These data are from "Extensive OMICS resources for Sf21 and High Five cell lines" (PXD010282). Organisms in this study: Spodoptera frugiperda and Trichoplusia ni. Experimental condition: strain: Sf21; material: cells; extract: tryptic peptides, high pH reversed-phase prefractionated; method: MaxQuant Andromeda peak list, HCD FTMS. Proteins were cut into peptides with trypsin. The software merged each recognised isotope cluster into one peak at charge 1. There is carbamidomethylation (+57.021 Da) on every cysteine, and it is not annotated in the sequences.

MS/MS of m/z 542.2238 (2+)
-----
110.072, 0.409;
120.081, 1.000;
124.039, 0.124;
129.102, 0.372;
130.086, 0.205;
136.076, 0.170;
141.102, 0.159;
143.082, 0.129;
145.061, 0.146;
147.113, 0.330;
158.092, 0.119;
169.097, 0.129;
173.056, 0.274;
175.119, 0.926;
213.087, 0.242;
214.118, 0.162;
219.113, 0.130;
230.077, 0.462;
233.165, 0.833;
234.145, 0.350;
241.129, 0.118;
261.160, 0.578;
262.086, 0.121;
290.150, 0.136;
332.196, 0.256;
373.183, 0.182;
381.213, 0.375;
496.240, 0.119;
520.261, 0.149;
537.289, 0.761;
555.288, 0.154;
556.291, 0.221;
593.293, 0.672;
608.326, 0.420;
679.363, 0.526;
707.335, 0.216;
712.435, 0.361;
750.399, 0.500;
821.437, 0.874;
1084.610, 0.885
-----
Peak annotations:
147.113,y1
234.145,y2
381.213,y3
496.240,y4
593.293,y5
707.335,y6
173.056,b2
230.077,b3
129.102,y1-H2O
130.086,y1-NH3
145.061,a2
262.086,internal GGM(ox)
120.081,imm F
Best candidate: DGGM(ox)NPDFSK
Probability correct: 0.99
Modified residues: oxidation on M4; Explained intensity: 32%; Protein: Protein seele (LOC118279620, A0A2H1VES3); Residues: 112-121